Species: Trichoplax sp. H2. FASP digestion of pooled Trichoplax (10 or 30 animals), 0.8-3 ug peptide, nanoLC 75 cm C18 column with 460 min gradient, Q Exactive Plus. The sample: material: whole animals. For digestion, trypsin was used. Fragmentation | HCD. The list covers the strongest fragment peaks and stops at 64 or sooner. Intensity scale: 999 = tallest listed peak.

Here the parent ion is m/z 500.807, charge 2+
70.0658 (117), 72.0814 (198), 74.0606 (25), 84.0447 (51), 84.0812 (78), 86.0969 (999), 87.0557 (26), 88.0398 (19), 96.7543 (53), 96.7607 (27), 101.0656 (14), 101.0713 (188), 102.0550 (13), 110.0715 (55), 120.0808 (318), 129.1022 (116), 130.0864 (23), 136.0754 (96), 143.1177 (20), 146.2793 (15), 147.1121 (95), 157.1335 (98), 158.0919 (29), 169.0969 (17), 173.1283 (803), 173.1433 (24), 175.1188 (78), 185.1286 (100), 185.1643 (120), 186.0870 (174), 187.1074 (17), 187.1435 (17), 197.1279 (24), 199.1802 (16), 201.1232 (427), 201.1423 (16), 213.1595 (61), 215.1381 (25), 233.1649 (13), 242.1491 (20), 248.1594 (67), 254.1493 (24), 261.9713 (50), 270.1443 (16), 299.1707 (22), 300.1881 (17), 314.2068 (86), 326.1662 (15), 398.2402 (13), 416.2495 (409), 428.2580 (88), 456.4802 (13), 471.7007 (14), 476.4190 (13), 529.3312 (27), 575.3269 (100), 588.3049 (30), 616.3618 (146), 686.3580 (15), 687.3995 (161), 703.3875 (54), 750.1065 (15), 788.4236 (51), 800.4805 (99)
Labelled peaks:
m/z 70.0658: imm. P
m/z 74.0606: imm. T
m/z 84.0812: imm. K-NH3
m/z 86.0969: imm. L/I
m/z 129.1022: y1-H2O
m/z 130.0864: y1-NH3
m/z 147.1121: y1
m/z 157.1335: internal LA-CO
m/z 169.0969: internal PA
m/z 173.1283: a2
m/z 185.1286: internal LA
m/z 201.1232: b2
m/z 248.1594: y2
m/z 270.1443: internal PAT
m/z 314.2068: b3
m/z 398.2402: y4-H2O
m/z 416.2495: y4
m/z 529.3312: y5
m/z 616.3618: y6
m/z 687.3995: y7
m/z 800.4805: y8
Proposed sequence: SLLASIPATK
Confidence: 0.99
PTMs: none
Bonds covered: 7 of 9
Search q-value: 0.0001
Stretches of unproven order: S1-L2, P7-A8